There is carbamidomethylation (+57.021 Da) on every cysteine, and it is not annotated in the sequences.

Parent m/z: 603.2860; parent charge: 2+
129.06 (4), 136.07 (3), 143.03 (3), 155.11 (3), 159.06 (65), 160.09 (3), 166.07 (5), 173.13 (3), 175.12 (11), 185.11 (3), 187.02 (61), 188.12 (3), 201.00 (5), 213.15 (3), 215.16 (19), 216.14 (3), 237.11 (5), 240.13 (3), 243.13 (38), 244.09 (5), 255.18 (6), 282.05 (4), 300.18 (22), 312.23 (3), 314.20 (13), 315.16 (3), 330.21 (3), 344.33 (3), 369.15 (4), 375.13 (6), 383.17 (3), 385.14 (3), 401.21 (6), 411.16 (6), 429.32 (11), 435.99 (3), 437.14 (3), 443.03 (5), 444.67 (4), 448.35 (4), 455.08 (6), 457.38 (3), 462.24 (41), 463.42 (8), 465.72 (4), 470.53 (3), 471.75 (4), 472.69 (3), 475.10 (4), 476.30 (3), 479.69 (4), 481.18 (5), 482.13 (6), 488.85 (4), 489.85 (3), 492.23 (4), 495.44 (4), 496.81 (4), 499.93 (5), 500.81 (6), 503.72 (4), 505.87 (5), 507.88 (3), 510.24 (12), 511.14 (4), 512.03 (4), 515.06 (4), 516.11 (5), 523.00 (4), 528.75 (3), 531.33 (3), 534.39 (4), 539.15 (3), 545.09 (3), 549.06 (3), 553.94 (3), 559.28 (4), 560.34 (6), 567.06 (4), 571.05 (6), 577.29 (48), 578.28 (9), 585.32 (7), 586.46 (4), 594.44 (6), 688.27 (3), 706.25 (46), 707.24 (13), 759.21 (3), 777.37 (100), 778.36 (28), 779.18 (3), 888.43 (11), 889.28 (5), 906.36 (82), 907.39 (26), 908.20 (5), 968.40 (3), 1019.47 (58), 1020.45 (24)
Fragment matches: 175.12 [y1], 375.13 [y3], 462.24 [y4], 577.29 [y5], 706.25 [y6], 777.37 [y7], 906.36 [y8], 1019.47 [y9], 510.24 [y9++], 187.02 [b2], 300.18 [b3], 429.32 [b4], 559.28 [y5-H2O], 688.27 [y6-H2O], 888.43 [y8-H2O], 411.16 [b4-H2O], 159.06 [a2], 401.21 [a4], 463.42 [y4 iso1], 578.28 [y5 iso1], 707.24 [y6 iso1], 778.36 [y7 iso1], 907.39 [y8 iso1], 1020.45 [y9 iso1]
Candidates, best first:
#1 SVLEAEN(+0.98)SAER, probability 0.99
Mods: deamidation on N7
Formula: C48H80N14O22
Theoretical neutral mass: 1204.5572 Da
Error: +0.2 ppm
Neutral mass: 1204.557 Da
Order taken from the database: S1-V2, A9-E10

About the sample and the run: Protein digestion was performed with trypsin. Instrument = Orbitrap Fusion; fragmentation = HCD. MS2 resolution: low (0.5 m/z tolerance).